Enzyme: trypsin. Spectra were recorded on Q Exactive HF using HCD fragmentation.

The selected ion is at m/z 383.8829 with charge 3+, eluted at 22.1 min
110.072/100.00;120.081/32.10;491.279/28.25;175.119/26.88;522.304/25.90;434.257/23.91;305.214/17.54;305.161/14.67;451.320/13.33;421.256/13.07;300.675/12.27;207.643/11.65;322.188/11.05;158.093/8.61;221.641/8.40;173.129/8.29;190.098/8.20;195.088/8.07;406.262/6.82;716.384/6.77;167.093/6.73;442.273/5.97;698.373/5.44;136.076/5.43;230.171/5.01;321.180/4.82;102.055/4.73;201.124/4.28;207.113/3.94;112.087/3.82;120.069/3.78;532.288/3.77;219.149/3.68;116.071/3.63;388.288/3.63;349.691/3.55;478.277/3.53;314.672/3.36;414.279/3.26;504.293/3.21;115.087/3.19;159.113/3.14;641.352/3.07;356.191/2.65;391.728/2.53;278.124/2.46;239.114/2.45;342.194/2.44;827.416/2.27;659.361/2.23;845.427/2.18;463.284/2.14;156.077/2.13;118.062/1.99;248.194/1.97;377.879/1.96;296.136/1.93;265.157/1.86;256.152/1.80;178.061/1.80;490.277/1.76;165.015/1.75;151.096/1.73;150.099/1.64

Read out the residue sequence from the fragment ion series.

Since the precursor at m/z 383.8829 has charge 3+, its neutral mass is 1148.627 Da.

y ladder, read from the C-terminal end, beginning with water plus a proton (19.018):
y1 175.119: +156.101 = R
y2 322.188: +147.069 = F
y3 421.256: +99.068 = V
y4 522.304: +101.048 = T
y5 659.361: +137.057 = H
y6 716.384: +57.023 = G
MH+ exceeds the last y ion by 433.25, corresponding to E with the terminal +304.21

From the N-terminus, the b series, with one proton (1.007) as its origin:
b1 434.257: +433.250 = E with the terminal +304.21
b2 491.279: +57.022 = G

Peptide: (tmtpro)-EGHTVFR | calculated mass: 1148.626 Da.

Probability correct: 99%
Annotated peaks: immonium E (102.055), immonium H (110.072), immonium R-NH3 (112.087), immonium F (120.081), y1-NH3 (158.093), GH-CO internal (167.093), TV-CO internal (173.129), y1 (175.119), GH internal (195.088), TV internal (201.124), HT internal (239.114), GHT-H2O internal (278.124), GHT internal (296.136), y2-NH3 (305.161), tag ion (305.214), b3++ (314.672), y5-H2O++ (321.180), y2 (322.188), y6-H2O++ (349.691), b4-H2O++ (356.191), precursor-H2O+++ (377.879), a1 (406.262), y3 (421.256), b1 (434.257), a2 (463.284), b2 (491.279), y4-H2O (504.293), y4 (522.304), y5-H2O (641.352), y5 (659.361), y6-H2O (698.373), y6 (716.384)